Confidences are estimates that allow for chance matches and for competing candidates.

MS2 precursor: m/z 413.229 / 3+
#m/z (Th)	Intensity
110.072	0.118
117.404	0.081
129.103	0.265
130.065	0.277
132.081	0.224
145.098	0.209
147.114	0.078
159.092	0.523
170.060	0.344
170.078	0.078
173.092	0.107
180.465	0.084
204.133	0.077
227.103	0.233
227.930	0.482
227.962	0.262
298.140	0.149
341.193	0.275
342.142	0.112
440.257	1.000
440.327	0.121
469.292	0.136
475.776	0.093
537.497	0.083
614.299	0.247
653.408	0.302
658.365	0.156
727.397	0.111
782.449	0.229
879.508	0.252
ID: WTAPEALKHGK (99%)
PTMs: none
Elemental formula: C57H88N16O15
Calculated mass: 1236.6615 Da
Intensity explained: 60%
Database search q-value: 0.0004
Residues the ladder does not order: W1-T2, A6-L7
Peak annotations:
110.072 → imm H
129.103 → y1-H2O
145.098 → int TA-CO
147.114 → y1
159.092 → imm W
173.092 → int TA
204.133 → y2
227.103 → int PE
298.140 → int APE
341.193 → y3
440.257 → y8^2
469.292 → y4
475.776 → y9^2
653.408 → y6
782.449 → y7
879.508 → y8

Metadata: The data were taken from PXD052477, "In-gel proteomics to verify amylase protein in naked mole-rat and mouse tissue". Organisms in this study: Mus musculus and Heterocephalus glaber. Sample details: extract: in-gel tryptic digest. Enzyme used for proteolysis: trypsin. Tandem mass spectra were obtained on Orbitrap Exploris 480 by means of HCD fragmentation.